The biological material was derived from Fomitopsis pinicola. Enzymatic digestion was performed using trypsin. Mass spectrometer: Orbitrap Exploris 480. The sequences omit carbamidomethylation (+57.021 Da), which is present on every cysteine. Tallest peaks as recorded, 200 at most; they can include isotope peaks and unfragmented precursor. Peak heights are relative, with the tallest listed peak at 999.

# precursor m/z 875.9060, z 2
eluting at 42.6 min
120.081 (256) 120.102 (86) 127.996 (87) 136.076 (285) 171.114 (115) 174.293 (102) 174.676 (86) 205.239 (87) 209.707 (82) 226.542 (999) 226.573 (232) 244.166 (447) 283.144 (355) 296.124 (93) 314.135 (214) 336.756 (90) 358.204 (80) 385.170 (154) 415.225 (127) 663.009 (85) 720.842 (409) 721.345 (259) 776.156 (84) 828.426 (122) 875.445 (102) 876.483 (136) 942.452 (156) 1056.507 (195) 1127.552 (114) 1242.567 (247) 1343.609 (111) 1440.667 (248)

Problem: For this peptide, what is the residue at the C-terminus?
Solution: Lysine, K.

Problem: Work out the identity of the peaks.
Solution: 120.081 immonium F, 136.076 immonium Y, 171.114 internal LG, 244.166 y2, 283.144 a2, 296.124 internal PTD-H2O, 314.135 internal PTD, 358.204 y3, 385.170 internal PTDA, 415.225 y4, 720.842 y14(2+), 721.345 y14(2+) M+1, 828.426 y8, 942.452 y9, 1056.507 y10, 1127.552 y11, 1242.567 y12, 1343.609 y13, 1440.667 y14

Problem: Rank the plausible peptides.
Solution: FYPTDANNADNLGNPK
Estimated confidence: confident, 99%

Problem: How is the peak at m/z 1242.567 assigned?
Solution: The peak at m/z 1242.567 comes from y12, that is, the last 12 residues (DANNADNLGNPK), charge 1+.

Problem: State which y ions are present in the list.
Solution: y2, y3, y4, y8, y9, y10, y11, y12, y13 and y14.

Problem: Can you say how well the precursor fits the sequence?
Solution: The error is +0.9 ppm, given a calculated m/z of 875.9052.

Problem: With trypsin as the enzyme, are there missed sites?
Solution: Zero.